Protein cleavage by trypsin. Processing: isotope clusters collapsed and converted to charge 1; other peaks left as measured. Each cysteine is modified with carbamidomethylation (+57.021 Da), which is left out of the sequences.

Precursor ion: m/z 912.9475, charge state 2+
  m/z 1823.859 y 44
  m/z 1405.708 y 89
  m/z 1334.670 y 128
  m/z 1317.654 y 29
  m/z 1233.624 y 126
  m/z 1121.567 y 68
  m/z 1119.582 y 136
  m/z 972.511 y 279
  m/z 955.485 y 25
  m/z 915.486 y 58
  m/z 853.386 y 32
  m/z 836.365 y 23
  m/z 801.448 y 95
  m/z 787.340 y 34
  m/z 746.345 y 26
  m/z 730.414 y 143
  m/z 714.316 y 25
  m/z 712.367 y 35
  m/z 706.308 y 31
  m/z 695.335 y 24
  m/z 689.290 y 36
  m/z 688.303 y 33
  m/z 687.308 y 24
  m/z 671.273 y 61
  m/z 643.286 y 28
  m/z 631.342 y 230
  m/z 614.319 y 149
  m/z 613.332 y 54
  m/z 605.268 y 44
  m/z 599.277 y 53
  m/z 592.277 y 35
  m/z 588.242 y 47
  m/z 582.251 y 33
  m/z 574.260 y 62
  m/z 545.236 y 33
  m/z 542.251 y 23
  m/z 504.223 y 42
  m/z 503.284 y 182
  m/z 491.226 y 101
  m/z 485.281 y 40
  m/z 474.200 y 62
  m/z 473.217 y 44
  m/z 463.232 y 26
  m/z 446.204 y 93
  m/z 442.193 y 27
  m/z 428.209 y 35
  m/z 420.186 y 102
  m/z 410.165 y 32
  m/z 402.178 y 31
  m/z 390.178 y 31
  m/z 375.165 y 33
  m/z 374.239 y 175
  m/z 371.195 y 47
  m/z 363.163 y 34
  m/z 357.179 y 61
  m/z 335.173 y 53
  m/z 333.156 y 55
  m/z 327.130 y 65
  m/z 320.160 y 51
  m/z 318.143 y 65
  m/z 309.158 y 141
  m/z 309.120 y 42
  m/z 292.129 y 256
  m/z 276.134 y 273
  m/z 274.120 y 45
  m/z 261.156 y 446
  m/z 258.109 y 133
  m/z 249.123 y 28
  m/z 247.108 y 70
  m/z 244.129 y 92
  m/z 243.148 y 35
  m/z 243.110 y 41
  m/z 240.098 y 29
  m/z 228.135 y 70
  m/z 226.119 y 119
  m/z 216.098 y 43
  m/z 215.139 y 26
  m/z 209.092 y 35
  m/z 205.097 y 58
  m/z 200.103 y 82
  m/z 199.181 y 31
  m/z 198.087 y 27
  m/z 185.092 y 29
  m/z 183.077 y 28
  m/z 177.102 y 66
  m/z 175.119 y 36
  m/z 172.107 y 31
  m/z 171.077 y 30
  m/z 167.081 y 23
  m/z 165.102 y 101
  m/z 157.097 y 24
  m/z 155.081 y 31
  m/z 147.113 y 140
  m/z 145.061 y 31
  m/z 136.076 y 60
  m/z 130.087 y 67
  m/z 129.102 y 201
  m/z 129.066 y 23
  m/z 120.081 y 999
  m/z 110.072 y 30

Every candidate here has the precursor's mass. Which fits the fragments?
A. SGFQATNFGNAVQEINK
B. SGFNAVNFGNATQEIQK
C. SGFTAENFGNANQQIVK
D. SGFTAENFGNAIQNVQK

The answer is SGFQATNFGNAVQEINK, option A. Matched b and y ion counts: 19 for A, 3 for B, 3 for C and 4 for D.

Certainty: 99%
Annotation: imm(F) (120.081), y1-H2O (129.102), y1-NH3 (130.087), b2 (145.061), y1 (147.113), QA-CO internal (172.107), GF-CO internal (177.102), TN-H2O internal (198.087), QA internal (200.103), GF internal (205.097), TN internal (216.098), VQ internal (228.135), QE-H2O internal (240.098), GNA internal (243.110), y2-NH3 (244.129), QE internal (258.109), y2 (261.156), b3-H2O (274.120), FQ internal (276.134), b3 (292.129), GFQ internal (333.156), VQE internal (357.179), QEI internal (371.195), y3 (374.239), FGNA internal (390.178), b4-H2O (402.178), b4 (420.186), a5 (463.232), b5-H2O (473.217), b5-NH3 (474.200), b5 (491.226), y4 (503.284), b6-H2O (574.260), b6 (592.277), y5-H2O (613.332), y5-NH3 (614.319), y5 (631.342), b7-H2O (688.303), b7-NH3 (689.290), y6 (730.414), y7 (801.448), b8-NH3 (836.365), b8 (853.386), y8 (915.486), y9-NH3 (955.485), y9 (972.511), y10 (1119.582), y11 (1233.624), y12-NH3 (1317.654), y12 (1334.670), y13 (1405.708)